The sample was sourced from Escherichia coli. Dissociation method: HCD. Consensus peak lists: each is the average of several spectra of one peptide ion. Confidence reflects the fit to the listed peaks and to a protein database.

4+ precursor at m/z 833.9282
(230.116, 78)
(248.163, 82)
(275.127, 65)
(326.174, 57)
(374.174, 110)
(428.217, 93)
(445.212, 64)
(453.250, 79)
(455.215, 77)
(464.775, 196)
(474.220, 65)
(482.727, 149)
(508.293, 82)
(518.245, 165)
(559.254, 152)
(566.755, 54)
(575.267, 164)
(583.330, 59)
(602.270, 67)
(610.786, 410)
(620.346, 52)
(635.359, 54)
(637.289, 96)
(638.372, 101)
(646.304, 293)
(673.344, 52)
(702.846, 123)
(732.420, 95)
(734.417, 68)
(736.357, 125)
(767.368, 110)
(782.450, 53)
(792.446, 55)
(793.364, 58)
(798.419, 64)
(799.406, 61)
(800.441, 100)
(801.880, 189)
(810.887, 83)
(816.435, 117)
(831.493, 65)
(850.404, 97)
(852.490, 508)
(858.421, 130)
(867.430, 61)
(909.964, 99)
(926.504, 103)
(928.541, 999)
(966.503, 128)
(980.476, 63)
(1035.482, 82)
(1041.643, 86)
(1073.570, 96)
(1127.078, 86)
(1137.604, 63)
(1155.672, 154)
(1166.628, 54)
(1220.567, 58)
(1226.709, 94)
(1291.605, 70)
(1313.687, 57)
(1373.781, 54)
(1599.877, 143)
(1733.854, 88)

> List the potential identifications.
* HHQAYVNNANAALESLPEFANLPVEELITK - 0.99

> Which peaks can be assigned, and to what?
248.163 = y2, 275.127 = b2, 326.174 = int. PVE, 374.174 = int. PEF, 445.212 = int. PEFA, 455.215 = int. PVEE, 464.775 = y8^2, 474.220 = b4, 482.727 = b8^2, 518.245 = b9^2, 559.254 = int. PEFAN, 566.755 = b10-17^2, 575.267 = b10^2, 602.270 = b11-17^2, 610.786 = b11^2, 637.289 = b5, 646.304 = b12^2, 702.846 = b13^2, 732.420 = y6, 736.357 = b6, 767.368 = b14^2, 800.441 = y14^2, 801.880 = b15-18^2, 810.887 = b15^2, 831.493 = y7, 850.404 = b7, 858.421 = b16-18^2, 867.430 = b16^2, 928.541 = y8, 980.476 = b18^2, 1035.482 = b9, 1155.672 = y10, 1220.567 = b11, 1226.709 = y11, 1291.605 = b12, 1373.781 = y12, 1599.877 = y14, 1733.854 = b16

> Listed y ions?
y2, y6, y7, y8, y10, y11, y12 and y14.